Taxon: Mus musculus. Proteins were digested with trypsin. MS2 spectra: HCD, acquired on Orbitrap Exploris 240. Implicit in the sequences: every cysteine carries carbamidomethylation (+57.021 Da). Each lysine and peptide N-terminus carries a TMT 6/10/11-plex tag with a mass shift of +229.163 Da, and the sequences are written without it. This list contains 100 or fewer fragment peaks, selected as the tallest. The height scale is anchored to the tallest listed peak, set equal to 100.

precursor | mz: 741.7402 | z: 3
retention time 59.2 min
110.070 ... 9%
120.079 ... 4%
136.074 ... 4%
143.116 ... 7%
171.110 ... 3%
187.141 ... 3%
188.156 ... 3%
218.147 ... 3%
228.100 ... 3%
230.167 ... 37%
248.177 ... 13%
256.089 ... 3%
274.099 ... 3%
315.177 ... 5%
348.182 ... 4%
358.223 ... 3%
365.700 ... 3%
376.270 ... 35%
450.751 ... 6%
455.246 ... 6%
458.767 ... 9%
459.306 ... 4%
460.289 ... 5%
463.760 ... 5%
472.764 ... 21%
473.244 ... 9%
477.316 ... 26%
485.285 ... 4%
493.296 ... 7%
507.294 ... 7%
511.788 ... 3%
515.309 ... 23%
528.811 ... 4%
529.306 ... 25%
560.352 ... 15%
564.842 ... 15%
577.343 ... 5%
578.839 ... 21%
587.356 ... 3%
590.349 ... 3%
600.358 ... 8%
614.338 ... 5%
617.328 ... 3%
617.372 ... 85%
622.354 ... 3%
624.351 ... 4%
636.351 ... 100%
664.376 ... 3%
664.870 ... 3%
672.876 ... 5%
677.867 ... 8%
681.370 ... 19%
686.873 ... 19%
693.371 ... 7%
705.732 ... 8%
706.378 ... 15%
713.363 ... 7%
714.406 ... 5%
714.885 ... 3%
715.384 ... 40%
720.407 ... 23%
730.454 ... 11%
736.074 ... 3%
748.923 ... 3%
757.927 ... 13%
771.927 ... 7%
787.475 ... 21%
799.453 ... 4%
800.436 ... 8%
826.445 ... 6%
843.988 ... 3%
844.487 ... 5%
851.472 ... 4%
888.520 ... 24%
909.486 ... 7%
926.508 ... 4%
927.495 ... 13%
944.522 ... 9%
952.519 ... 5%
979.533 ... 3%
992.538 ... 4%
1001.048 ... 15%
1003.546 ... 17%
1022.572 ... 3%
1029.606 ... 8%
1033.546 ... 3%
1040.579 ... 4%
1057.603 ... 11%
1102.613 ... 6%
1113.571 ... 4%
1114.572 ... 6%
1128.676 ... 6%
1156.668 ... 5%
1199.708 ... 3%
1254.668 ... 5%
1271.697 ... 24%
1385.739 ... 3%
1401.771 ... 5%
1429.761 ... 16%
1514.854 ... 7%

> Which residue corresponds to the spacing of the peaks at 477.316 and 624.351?
The interval measures 147.035 and matches methionine (M) with oxidation, residue mass 147.035.

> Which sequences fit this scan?
1) QDRTLTIVDTGIGM[+15.9949]TK (high, 99%)

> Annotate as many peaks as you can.
ion	m/z
internal GI-28	143.116
internal GI	171.110
whole tag	230.167
internal DTG-18	256.089
internal DTG	274.099
b(3)^2	315.177
b(1)	358.223
b(4)^2	365.700
y(1)	376.270
y(2)-18	459.306
y(2)-17	460.289
b(6)-18^2	463.760
b(6)^2	472.764
b(2)	473.244
y(2)	477.316
b(7)^2	529.306
y(3)-64	560.352
b(8)^2	578.839
y(4)-64	617.372
y(3)	624.351
b(9)^2	636.351
b(10)-18^2	677.867
y(4)	681.370
b(10)^2	686.873
b(11)-18^2	706.378
b(4)-17	713.363
b(11)^2	715.384
p-64^3	720.407
y(5)-64	730.454
b(12)^2	771.927
y(6)-64	787.475
b(13)^2	800.436
b(5)-17	826.445
y(6)	851.472
y(7)-64	888.520
b(6)-18	926.508
b(6)-17	927.495
b(6)	944.522
y(7)	952.519
y(8)-64	1003.546
a(7)	1029.606
b(7)-17	1040.579
b(7)	1057.603
y(9)-64	1102.613
a(8)	1128.676
b(8)	1156.668
b(9)-17	1254.668
b(9)	1271.697
a(11)	1401.771
b(11)	1429.761